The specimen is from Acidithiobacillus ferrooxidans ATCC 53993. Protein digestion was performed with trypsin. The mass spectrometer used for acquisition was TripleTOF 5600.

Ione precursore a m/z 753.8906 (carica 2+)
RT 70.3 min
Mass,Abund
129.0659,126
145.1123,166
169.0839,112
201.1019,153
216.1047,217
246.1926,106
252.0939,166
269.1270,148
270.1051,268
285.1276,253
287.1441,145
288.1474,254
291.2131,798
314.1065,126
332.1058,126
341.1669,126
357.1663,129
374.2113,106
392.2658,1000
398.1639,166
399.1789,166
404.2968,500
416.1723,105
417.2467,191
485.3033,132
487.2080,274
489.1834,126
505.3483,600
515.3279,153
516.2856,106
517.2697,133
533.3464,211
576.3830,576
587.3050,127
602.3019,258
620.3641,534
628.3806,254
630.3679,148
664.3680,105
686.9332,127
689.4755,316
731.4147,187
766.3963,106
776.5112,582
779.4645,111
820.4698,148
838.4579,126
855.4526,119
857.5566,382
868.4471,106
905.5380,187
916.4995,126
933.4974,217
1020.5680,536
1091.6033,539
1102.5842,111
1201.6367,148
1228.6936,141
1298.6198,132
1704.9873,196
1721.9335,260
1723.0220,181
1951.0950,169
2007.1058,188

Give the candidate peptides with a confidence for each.
[+42.0106]-ASSQADESLALTK[+144.1021]
Posterior probability: 0.99
Alternatives: none close

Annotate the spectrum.
y2 = 392.2658, y1 = 291.2131, y3 = 505.3483, y6 = 776.5112, y4 = 576.3830, y9 = 1091.6033, y8 = 1020.5680, y5 = 689.4755, b5 = 487.2080, b3-H2O = 270.1051, y7 = 905.5380, b4-H2O = 398.1639, y10-H2O = 1201.6367, internal DES = 332.1058, b4 = 416.1723

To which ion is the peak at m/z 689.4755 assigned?
The peak at m/z 689.4755 is y5: the last 5 residues (LALTK), charge 1+.

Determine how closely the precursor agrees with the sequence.
Error in ppm: -1.9 (calculated m/z 753.8920).